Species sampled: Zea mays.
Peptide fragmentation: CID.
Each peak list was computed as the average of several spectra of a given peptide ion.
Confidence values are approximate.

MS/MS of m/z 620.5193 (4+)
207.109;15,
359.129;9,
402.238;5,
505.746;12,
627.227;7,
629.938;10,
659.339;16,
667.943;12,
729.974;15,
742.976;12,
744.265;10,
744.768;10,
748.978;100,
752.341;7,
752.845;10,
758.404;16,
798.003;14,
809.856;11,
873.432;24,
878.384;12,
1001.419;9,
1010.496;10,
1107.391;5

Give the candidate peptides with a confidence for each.
1. SFGWDMHDSFMQHDVQELNR | 0.99

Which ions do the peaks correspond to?
ion	m/z
a2	207.109
internal-GWD	359.129
y3	402.238
y8^2	505.746
y5	659.339
y16^3	667.943
y17^3	729.974
y18^3	748.978
y12^2	752.341
y12^2 13C	752.845
y6	758.404
y19^3	798.003
y13^2	809.856
y7	873.432
y14^2	878.384
y16^2	1001.419
y8	1010.496

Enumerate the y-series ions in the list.
y3, y5, y6, y7, y8, y12, y13, y14, y16, y17, y18 and y19.